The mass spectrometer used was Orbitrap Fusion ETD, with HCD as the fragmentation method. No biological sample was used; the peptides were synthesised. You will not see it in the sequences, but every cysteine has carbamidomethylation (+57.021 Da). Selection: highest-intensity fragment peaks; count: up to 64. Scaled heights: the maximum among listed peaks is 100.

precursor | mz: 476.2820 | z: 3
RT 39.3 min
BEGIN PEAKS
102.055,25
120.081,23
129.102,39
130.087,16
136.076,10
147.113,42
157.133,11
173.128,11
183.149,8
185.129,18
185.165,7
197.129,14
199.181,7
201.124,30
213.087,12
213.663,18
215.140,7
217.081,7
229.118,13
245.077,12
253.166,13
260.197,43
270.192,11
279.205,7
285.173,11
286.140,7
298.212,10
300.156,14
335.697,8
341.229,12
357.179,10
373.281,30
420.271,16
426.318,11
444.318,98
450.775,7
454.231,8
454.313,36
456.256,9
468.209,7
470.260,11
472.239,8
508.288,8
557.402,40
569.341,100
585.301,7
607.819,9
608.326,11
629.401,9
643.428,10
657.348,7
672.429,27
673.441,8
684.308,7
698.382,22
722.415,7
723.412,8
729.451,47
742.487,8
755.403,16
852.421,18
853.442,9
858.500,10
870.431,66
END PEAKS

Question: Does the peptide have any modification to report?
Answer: No, nothing to report.

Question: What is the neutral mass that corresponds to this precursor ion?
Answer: Computed: 1425.824 Da. Method: (m/z − 1.00728) × 3.

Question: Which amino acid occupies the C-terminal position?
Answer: Lysine (K)

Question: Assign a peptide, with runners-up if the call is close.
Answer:
1) IRALDEGDIALLK 99%

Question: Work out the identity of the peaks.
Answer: 102.055 imm. E, 129.102 y1-H2O, 130.087 y1-NH3, 147.113 y1, 157.133 internal AL-CO, 185.129 internal AL, 201.124 internal LD-CO, 217.081 internal DE-CO, 229.118 internal LD, 245.077 internal DE, 253.166 b2-NH3, 260.197 y2, 270.192 b2, 279.205 y5^2, 285.173 b5^2, 286.140 internal GDI, 298.212 internal IAL, 300.156 internal ALD, 341.229 b3, 357.179 internal GDIA, 373.281 y3, 426.318 a4, 444.318 y4, 454.313 b4, 456.256 internal RALD, 557.402 y5, 569.341 b5, 672.429 y6, 673.441 y6 13C, 698.382 b6, 729.451 y7, 755.403 b7, 852.421 b8-H2O, 858.500 y8, 870.431 b8